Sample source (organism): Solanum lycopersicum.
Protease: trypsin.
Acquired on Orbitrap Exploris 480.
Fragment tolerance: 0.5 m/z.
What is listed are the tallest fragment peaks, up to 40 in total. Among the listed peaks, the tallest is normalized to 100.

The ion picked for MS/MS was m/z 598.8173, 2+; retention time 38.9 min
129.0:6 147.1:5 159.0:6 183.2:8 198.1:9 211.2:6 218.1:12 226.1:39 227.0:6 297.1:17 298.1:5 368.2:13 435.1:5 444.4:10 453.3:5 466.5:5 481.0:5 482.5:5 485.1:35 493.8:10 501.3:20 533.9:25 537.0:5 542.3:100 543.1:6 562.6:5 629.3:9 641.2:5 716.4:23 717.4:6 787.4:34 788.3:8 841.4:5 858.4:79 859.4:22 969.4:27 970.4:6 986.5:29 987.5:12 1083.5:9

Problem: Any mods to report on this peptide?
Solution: No, none.

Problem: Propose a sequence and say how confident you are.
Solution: IPQAASQGPEAK
Estimated confidence: near certain, 99%
Alternative assignments: nothing close

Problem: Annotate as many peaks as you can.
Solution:
mz,ion
129.0,y(1)-18
147.1,y(1)
183.2,a(2)
211.2,b(2)
218.1,y(2)
444.4,y(4)
453.3,a(5)
493.8,y(10)^2
501.3,y(5)
542.3,y(11)^2
629.3,y(6)
716.4,y(7)
717.4,y(7) 13C
787.4,y(8)
788.3,y(8) 13C
841.4,y(9)-17
858.4,y(9)
859.4,y(9) 13C
969.4,y(10)-17
970.4,y(10)-17 13C
986.5,y(10)
987.5,y(10) 13C
1083.5,y(11)